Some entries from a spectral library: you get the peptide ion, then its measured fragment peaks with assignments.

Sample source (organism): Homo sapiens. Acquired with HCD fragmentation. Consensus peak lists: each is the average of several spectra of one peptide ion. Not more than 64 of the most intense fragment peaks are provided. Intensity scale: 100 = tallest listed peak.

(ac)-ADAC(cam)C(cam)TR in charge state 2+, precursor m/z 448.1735
112.087	2	imm(R-NH3)
114.055	22	b1
115.087	3	?
120.081	3	?
133.043	12	imm(C(cam))
139.050	2	?
141.066	2	?
149.023	3	?
158.093	7	y1-NH3
159.077	16	internal DA-CO
167.056	3	?
169.053	2	?
175.119	20	y1
178.065	5	?
178.247	3	?
186.087	3	?
187.072	5	internal DA
191.118	5	?
204.080	2	internal AC(cam)-CO
215.049	2	?
219.113	2	?
229.082	21	b2
230.060	2	?
232.075	3	internal AC(cam)
245.125	2	?
246.156	20	?
259.141	3	y2-NH3
262.086	2	internal C(cam)T
272.125	4	a3
276.167	11	y2
288.135	2	?
289.613	2	y4-H2O(2+)
298.618	10	y4(2+)
300.119	6	b3
301.097	2	?
321.069	5	internal C(cam)C(cam)
321.536	3	?
331.108	2	?
335.150	2	?
347.103	2	internal DAC(cam)
357.124	35	?
359.030	3	?
360.030	7	?
361.027	17	?
363.025	4	?
370.187	2	?
375.135	3	?
388.198	2	?
413.216	2	?
419.172	6	y3-NH3
430.256	3	?
431.226	100	?
436.198	39	y3
495.181	2	?
505.220	3	?
576.256	2	?
578.218	2	y4-H2O
579.203	6	y4-NH3
596.229	71	y4
637.306	3	?
667.266	29	y5
677.250	5	?
764.283	7	y6-H2O
782.293	25	y6
Posterior probability: 0.99

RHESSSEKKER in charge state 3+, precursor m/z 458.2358
102.055	27	imm(E)
110.071	8	imm(H)
112.087	13	imm(R-NH3)
129.102	98	?
144.063	28	?
147.587	5	b2(2+)
157.108	7	y1-H2O
175.119	57	y1
198.112	5	?
210.550	4	?
212.109	12	b3(2+)
216.631	4	y3(2+)
232.622	6	?
235.118	10	?
240.133	14	?
246.619	8	b4-H2O(2+)
255.624	35	b4(2+)
267.110	4	internal HE
272.165	19	y4-NH3(2+)
280.680	37	y4(2+)
281.129	4	?
290.135	19	b5-H2O(2+)
294.167	24	b2
299.140	4	b5(2+)
304.161	31	y2
324.647	8	?
333.651	18	b6-H2O(2+)
336.196	8	y5-H2O(2+)
388.716	11	y6(2+)
423.210	19	b3
432.257	100	y3
446.559	18	?
452.232	34	precursor-H2O(3+)
452.564	50	precursor-NH3(3+)
475.750	6	y8(2+)
510.243	10	b4
560.350	50	y4
597.273	7	b5
609.299	6	?
666.296	8	b6-H2O
684.307	14	b6
689.391	21	y5
776.419	8	y6
785.353	24	a7
813.345	29	b7
863.460	4	y7
Posterior probability: 0.99

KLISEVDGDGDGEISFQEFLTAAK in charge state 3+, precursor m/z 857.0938
120.081	34	imm(F)
129.102	20	y1-H2O
147.113	12	y1
155.081	7	?
187.072	12	internal GE
201.124	10	y2-NH3
207.113	28	?
217.082	7	internal SE
218.150	23	y2
276.133	8	internal FQ
289.187	23	y3
355.271	14	b3
390.235	52	y4
503.319	21	y5
609.300	24	?
650.387	26	y6
670.410	12	b6
779.429	46	y7
785.439	11	b7
890.470	9	y8-NH3
907.489	39	y8
957.486	21	b9
983.449	8	?
1054.557	42	y9
1129.545	12	b11
1141.585	100	y10
1186.557	18	b12
1254.676	12	y11
1255.668	16	y11+i
1315.597	70	b13
Posterior probability: 0.99